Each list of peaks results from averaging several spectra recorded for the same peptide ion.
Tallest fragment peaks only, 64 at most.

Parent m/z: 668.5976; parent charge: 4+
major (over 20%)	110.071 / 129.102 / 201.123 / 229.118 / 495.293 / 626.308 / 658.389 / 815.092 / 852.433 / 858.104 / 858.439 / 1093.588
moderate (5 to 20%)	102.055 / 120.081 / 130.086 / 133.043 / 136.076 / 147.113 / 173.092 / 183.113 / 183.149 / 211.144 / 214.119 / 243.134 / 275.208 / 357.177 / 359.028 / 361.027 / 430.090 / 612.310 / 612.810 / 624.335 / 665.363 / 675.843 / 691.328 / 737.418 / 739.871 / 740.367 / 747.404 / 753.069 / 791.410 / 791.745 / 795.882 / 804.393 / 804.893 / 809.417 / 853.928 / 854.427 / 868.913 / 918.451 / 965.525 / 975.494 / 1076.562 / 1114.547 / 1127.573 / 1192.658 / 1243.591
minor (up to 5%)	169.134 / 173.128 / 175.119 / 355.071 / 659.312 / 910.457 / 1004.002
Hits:
* VEADSGRLASELNHVQEVLEGYKK (confident, 99%)
PTMs: none; Chemical formula: C115H187N33O40; Calculated mass: 2670.3613 Da; Share of listed intensity explained: 67%
Peaks accounted for:
a_2: 201.123
y_22 3+: 815.092
y_23 3+ 13C: 858.439
y_1-H2O: 129.102
b_2: 229.118
imm(H): 110.071
y_23 3+: 858.104
y_9: 1093.588
y_4: 495.293
y_20 3+: 753.069
imm(E): 102.055
imm(Y): 136.076
y_2: 275.208
y_1: 147.113
y_21 3+ 13C: 791.745
y_10: 1192.658
b_17 2+: 918.451
y_6: 737.418
b_14 2+: 740.367
y_8: 965.525
y_5: 624.335
b_16 2+ 13C: 854.427
y_9-NH3: 1076.562
y_1-NH3: 130.086
b_16 2+: 853.928
y_21 3+: 791.410
y_11 2+: 665.363
int(ELN): 357.177
int(EL): 243.134

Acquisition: Derived from Homo sapiens. The data were collected using HCD fragmentation.